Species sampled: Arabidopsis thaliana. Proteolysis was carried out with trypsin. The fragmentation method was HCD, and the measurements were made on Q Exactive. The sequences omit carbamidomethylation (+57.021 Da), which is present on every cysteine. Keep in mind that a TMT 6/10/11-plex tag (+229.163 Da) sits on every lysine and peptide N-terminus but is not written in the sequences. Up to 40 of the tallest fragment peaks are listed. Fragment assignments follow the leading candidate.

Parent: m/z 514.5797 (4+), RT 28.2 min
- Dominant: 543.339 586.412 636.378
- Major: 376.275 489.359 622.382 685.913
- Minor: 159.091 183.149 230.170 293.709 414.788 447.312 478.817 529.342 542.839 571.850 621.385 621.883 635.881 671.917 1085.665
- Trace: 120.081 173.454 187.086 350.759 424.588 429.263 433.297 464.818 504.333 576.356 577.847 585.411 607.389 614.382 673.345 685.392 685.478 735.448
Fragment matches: 376.28 y1 +K, 489.36 y2 +L, 586.41 y3 +P, 293.71 y3++, 685.48 y4 +V, 350.76 b2++ +KL, 414.79 b3++ +Q, 478.82 b4++ +Q, 1085.67 b5 +E, 543.34 b5++, 636.38 b6++ +W, 685.91 b7++ +V, 735.45 b8++ +V, 159.09 imm(W), 230.17 tag ion
Top candidate: KLQQEWVVPLK
Estimated confidence: confident, 99%
Close rivals: nothing close
Modifications: only the fixed ones; Theoretical neutral mass: 2054.2861 Da; Precursor error: +1.8 ppm; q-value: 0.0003; Residues whose order the peaks leave open: K1-L2